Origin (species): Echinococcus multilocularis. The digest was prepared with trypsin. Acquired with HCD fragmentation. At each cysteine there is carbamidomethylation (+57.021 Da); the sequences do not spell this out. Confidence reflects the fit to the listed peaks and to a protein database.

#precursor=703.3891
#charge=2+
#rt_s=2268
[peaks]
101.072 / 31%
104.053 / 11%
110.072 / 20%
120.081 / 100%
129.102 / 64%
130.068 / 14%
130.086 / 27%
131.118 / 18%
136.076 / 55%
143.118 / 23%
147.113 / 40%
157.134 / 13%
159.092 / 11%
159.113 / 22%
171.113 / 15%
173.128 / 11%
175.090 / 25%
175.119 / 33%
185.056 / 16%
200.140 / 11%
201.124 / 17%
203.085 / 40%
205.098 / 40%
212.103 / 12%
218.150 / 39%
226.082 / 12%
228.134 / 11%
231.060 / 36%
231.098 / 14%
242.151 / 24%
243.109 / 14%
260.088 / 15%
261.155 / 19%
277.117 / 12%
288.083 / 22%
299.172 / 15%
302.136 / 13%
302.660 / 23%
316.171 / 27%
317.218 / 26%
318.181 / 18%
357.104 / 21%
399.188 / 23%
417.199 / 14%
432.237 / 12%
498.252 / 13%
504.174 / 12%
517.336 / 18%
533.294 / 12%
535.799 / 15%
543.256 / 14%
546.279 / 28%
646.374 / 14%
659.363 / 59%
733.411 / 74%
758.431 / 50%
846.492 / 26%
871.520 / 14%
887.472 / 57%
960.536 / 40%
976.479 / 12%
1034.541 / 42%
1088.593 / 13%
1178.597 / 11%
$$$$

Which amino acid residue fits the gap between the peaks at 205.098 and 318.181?
The spacing comes out at 113.083. That corresponds to leucine or isoleucine (L/I), residue mass 113.084.

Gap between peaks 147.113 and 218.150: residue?
The separation is 71.037, consistent with alanine (A) at residue mass 71.037.

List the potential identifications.
FGLQNISESLVAK
Chance of being right: 0.99

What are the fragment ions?
147.113: y1
218.150: y2
317.218: y3
517.336: y5
646.374: y6
733.411: y7
846.492: y8
960.536: y9
1088.593: y10
205.098: b2
318.181: b3
976.479: b9
129.102: y1-H2O
130.086: y1-NH3
200.140: y2-H2O
201.124: y2-NH3
535.799: y10-H2O^2+
543.256: b5-NH3
299.172: internal GLQ
417.199: internal ISES
101.072: Q immonium
120.081: F immonium

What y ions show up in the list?
y1, y2, y3, y5, y6, y7, y8, y9 and y10.

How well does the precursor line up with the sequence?
A theoretical m/z of 703.3879 puts the error at +1.7 ppm.

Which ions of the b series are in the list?
b2, b3 and b9.